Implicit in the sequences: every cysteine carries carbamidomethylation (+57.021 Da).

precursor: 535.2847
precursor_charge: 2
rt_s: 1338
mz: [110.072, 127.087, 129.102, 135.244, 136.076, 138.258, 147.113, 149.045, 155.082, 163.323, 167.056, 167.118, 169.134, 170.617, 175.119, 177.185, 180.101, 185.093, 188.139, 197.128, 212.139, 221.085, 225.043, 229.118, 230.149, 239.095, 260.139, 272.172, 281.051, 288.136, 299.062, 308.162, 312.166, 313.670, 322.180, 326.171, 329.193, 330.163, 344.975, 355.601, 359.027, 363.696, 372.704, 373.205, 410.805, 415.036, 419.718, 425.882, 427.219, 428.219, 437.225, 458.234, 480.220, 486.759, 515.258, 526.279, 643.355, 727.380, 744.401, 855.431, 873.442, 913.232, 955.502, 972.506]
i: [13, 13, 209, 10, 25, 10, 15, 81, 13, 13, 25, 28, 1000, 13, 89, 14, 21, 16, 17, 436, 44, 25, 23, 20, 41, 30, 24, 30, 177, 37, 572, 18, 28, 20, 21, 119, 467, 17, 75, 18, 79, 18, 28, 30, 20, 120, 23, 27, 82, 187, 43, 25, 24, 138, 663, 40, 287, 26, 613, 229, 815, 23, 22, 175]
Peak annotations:
ion	m/z
y(1) +R	175.119
y(2) +P	272.172
y(3) +G	329.193
y(4) +E	458.234
y(5) +G	515.258
y(6) +K	643.355
y(6)++	322.180
y(7) +T	744.401
y(7)++	372.704
y(8) +E	873.442
y(8)++	437.225
y(9) +V	972.506
y(9)++	486.759
b(2) +PV	197.128
b(3) +E	326.171
b(4) +T	427.219
y(3)-NH3	312.166
y(6)-NH3++	313.670
y(7)-NH3	727.380
y(7)-H2O++	363.696
y(8)-H2O	855.431
y(8)-H2O++	428.219
b(3)-H2O	308.162
a(2)	169.134
prec-H2O++	526.279
int. GP-CO	127.087
int. GP	155.082
int. TK-H2O	212.139
int. VE	229.118
int. TK	230.149
Peptide: PVETKGEGPR
Probability: 99%
PTMs: none
Bonds covered: 9 of 9
Protein: ERO1-like protein beta (ERO1B, Q86YB8)
Residues whose order the peaks leave open: none

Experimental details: The sample was prepared from Homo sapiens. How were the ions fragmented? By HCD.